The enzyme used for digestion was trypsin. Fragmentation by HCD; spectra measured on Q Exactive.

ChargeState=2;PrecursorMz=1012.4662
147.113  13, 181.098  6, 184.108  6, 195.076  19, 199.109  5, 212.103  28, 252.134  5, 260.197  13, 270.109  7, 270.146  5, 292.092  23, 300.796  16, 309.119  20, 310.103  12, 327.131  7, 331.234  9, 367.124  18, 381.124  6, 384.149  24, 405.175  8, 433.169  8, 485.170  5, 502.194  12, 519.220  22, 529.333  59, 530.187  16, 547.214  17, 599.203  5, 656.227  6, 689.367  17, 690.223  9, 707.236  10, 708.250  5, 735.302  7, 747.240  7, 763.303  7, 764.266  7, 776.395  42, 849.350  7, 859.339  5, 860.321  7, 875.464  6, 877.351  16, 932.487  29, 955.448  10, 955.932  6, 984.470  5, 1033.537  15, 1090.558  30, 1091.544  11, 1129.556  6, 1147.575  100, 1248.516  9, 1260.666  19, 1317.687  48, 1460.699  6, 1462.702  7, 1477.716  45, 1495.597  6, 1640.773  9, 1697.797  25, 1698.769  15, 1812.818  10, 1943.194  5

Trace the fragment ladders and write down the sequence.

Precursor record: m/z 1012.4662 | charge 2+ | neutral mass 2022.918 Da.

The y series is read from the C-terminus and starts from water plus a proton (19.018):
y1 147.113: +128.095 = K
y2 260.197: +113.084 = L/I
y3 331.234: +71.037 = A
y5 529.333: +198.099 = perhaps P + T (order unknown)
y6 689.367: +160.034 = C(+57.02)
y7 776.395: +87.028 = S
y8 875.464: +99.069 = V
y9 932.487: +57.023 = G
y10 1033.537: +101.050 = T
y11 1090.558: +57.021 = G
y12 1147.575: +57.017 = G
y13 1260.666: +113.091 = L/I
y14 1317.687: +57.021 = G
y15 1477.716: +160.029 = C(+57.02)
y16 1640.773: +163.057 = Y
y17 1697.797: +57.024 = G
y18 1812.818: +115.021 = D
From the last y ion to the intact peptide (MH+): 211.11 = perhaps N + P (order unknown)

b-ion series, N-terminus onward, starting at 1.007 (a proton):
b2 212.103: +211.096 = perhaps N + P (order unknown)
b3 327.131: +115.028 = D
b4 384.149: +57.018 = G
b5 547.214: +163.065 = Y
b6 707.236: +160.022 = C(+57.02)
b7 764.266: +57.030 = G
b8 877.351: +113.085 = L/I
b(n) 1248.516: +371.165 = a stretch that the mass alone does not identify
b(n) 1495.597: +247.081 = perhaps C(+57.02) + S (order unknown)

What the steps support is [211.096]DGYC[Carbamidomethyl]GLGGTGVSC[Carbamidomethyl][198.099]ALK; they leave the rest open. L stands for leucine or isoleucine, which have the same mass.

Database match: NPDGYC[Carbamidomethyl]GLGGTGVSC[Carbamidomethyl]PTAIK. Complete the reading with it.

Gap 211.096 -> NP (211.096)
Gap 198.099 -> PT (198.100)
The peptide's calculated mass is 2022.914 Da.

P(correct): 99%
Identified fragments: y12 at 1147.58, y5 at 529.33, y14 at 1317.69, y15 at 1477.72, y7 at 776.40, y11 at 1090.56, y9 at 932.49, b2 at 212.10, y17 at 1697.80, b4 at 384.15, a5 at 519.22, b3-18 at 309.12, y13 at 1260.67, b2-17 at 195.08, b4-17 at 367.12, b5 at 547.21, y6 at 689.37, b8 at 877.35, b5-17 at 530.19, y10 at 1033.54, y2 at 260.20, y1 at 147.11, b3-17 at 310.10, y19^2 at 955.45, y18 at 1812.82, b6 at 707.24, y3 at 331.23, y16 at 1640.77, b6-17 at 690.22, b13 at 1248.52, internal PDGY at 433.17, b8-17 at 860.32, b7 at 764.27, a8 at 849.35, internal PDG at 270.11, b3 at 327.13, b7-17 at 747.24, a2 at 184.11, y8 at 875.46, internal PT-18 at 181.10, y12-18 at 1129.56, internal GYC[Carbamidomethyl] at 381.12, b15 at 1495.60, y15-17 at 1460.70, internal PTA at 270.15, internal PTA-18 at 252.13, b8-18 at 859.34, internal PT at 199.11